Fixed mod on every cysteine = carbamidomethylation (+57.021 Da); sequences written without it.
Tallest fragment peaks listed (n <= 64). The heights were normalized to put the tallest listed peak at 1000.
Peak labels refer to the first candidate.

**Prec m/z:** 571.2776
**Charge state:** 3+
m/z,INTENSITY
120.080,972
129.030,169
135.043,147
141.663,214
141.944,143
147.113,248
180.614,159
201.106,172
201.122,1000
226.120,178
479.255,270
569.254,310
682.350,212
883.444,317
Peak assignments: 147.113 (y1), 479.255 (y4), 883.444 (y7), 569.254 (b6-H2O), 682.350 (b7-H2O), 201.122 (a2), 120.080 (imm. F)
Likeliest peptide: DLDAATLEEFQAFNK (prob. 60%)

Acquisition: The sample material stems from Flavobacterium johnsoniae. Experimental condition: strain: CJ1827 (streptomycin-resistant derivative of ATCC 17061); material: cell lysate; medium: Casitone Yeast Extract (CYE); extract: anti-GFP co-immunoprecipitation after DSSO cross-linking. Proteins were cut into peptides with trypsin. Data acquired on Q Exactive Plus. Charge deconvolution was applied to those fragments whose charge was readable.